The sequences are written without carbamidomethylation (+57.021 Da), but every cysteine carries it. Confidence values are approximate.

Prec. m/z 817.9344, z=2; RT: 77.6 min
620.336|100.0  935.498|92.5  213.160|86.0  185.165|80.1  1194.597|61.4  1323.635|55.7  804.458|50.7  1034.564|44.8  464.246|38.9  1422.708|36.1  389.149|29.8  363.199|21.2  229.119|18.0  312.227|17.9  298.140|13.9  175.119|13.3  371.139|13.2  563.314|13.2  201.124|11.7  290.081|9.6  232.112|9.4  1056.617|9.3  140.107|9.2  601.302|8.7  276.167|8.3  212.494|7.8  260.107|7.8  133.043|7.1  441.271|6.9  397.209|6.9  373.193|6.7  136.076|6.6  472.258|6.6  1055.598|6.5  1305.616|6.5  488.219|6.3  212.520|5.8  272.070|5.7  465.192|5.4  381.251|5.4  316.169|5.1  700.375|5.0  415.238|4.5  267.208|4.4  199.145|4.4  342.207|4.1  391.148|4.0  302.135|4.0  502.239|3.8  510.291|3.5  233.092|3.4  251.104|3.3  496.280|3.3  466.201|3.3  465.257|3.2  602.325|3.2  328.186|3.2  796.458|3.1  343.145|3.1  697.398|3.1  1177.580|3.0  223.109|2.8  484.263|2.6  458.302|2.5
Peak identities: 133.043 C(cam) immonium | 175.119 y1 | 185.165 a2 | 199.145 internal VV | 201.124 internal VT | 213.160 b2 | 229.119 internal VE | 232.112 internal CV-CO | 260.107 internal CV | 272.070 internal EC-H2O | 276.167 y2 | 290.081 internal EC | 312.227 b3 | 316.169 internal MK[Propionyl] | 328.186 internal VVE | 363.199 y3 | 371.139 internal VEC-H2O | 373.193 internal MK[Propionyl]G | 389.149 internal VEC | 391.148 internal CVM | 415.238 internal VMK[Propionyl] | 441.271 b4 | 464.246 y4 | 472.258 internal VMK[Propionyl]G | 488.219 internal VVEC | 563.314 y5 | 601.302 b5 | 602.325 y6-H2O | 620.336 y6 | 700.375 b6 | 804.458 y7 | 935.498 y8 | 1034.564 y9 | 1177.580 y10-NH3 | 1194.597 y10 | 1323.635 y11 | 1422.708 y12
First choice: LVVECVMK[Propionyl]GVTSTR, probability 90%
Chemical formula: C69H123N19O22S2; Bonds covered: 12 of 13; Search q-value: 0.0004; Protein: Fatty acid-binding protein, adipocyte (Fabp4, P04117); Location: 114-127; Precursor neutral mass: 1633.854 Da

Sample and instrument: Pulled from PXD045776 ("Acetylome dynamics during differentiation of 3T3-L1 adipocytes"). Sample species: Mus musculus. Experimental condition: strain: 3T3-L1; material: differentiating adipocyte cells; extract: acetyl-lysine peptide immunoaffinity enrichment. Protease: trypsin. Mass spectrometer: Q Exactive HF.